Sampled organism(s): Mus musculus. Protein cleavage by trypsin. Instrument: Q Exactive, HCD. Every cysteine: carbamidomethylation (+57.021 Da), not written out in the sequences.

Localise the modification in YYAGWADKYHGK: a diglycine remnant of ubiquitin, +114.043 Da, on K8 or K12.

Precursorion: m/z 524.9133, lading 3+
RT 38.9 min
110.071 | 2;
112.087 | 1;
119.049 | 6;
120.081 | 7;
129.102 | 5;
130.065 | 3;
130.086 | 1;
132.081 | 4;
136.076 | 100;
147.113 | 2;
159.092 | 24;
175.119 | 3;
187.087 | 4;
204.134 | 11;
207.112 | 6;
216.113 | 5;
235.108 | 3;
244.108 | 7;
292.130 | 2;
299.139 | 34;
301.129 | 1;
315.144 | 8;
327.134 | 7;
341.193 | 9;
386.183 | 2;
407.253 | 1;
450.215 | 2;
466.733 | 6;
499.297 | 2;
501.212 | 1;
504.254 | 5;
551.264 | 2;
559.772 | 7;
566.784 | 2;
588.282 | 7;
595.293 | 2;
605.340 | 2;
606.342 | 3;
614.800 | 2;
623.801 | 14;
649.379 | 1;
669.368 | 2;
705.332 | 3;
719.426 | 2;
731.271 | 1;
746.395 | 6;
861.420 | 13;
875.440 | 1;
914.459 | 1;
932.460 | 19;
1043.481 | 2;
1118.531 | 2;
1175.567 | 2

It is on K8, making the peptide YYAGWADK(gg)YHGK. y2+ at 204.134, y3+ at 341.193 and y4+ at 504.254 can be explained by K8 but not by K12.

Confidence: secure, 99%
Matched peaks: 110.07 H immonium, 129.10 y1-H2O+, 130.09 y1-NH3+, 136.08 Y immonium, 147.11 y1+, 159.09 W immonium, 204.13 y2+, 207.11 int. YA-CO, 216.11 int. GW-CO, 235.11 int. YA, 244.11 int. GW, 292.13 int. YAG, 299.14 a2+, 301.13 int. YH, 315.14 int. AGW, 327.13 b2+, 341.19 y3+, 386.18 int. AGWA, 466.73 y7++, 504.25 y4+, 551.26 y8-NH3++, 559.77 y8++, 588.28 y9++, 614.80 y10-H2O++, 623.80 y10++, 705.33 y11++, 746.40 y5+, 861.42 y6+, 932.46 y7+, 1118.53 y8+, 1175.57 y9+